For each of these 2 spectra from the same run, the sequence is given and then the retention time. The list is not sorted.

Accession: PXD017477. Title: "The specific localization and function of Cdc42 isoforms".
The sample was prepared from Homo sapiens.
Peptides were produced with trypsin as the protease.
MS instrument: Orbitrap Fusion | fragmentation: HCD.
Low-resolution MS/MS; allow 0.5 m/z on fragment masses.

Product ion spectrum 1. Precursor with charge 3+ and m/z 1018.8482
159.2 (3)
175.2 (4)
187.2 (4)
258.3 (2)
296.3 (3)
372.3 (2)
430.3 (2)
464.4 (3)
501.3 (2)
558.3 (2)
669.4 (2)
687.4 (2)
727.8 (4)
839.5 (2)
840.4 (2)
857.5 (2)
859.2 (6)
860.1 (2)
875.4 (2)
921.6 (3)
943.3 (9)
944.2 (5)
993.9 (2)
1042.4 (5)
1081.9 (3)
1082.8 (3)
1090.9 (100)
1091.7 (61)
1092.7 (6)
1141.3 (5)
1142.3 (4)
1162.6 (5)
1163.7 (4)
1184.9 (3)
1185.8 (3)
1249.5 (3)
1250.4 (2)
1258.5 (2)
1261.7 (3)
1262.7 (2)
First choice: SVADGQESTPPTPAPTSGIVGALMEVMQKR
Est. probability: 0.99
What each peak is: 175.2 (y1), 921.6 (y7), 1162.6 (y10), 1261.7 (y11), 859.2 (y16^2), 943.3 (y18^2), 1042.4 (y20^2), 1090.9 (y21^2), 1141.3 (y22^2), 1184.9 (y23^2), 187.2 (b2), 258.3 (b3), 430.3 (b5), 558.3 (b6), 687.4 (b7), 875.4 (b9), 669.4 (b7-H2O), 857.5 (b9-H2O), 159.2 (a2), 1163.7 (y10 iso1), 1262.7 (y11 iso1)
RT (min): 103.0

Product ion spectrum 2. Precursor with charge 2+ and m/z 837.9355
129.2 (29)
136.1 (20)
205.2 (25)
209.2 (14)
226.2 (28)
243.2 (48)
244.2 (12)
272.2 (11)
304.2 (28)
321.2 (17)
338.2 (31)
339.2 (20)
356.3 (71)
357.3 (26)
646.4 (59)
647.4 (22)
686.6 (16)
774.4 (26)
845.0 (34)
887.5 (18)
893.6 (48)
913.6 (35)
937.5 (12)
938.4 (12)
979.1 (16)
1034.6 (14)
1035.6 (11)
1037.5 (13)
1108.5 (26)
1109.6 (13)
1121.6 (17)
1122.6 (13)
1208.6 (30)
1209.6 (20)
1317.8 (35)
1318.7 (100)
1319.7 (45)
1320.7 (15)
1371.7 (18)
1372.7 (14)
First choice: GFVYSSFLKPYNPR
Est. probability: 0.99
What each peak is: 272.2 (y2), 646.4 (y5), 774.4 (y6), 887.5 (y7), 1034.6 (y8), 1121.6 (y9), 1208.6 (y10), 1371.7 (y11), 686.6 (y11^2), 205.2 (b2), 304.2 (b3), 1108.5 (b10-H2O), 136.1 (immonium Y), 647.4 (y5 iso1), 1035.6 (y8 iso1), 1122.6 (y9 iso1), 1209.6 (y10 iso1), 1372.7 (y11 iso1)
RT (min): 59.1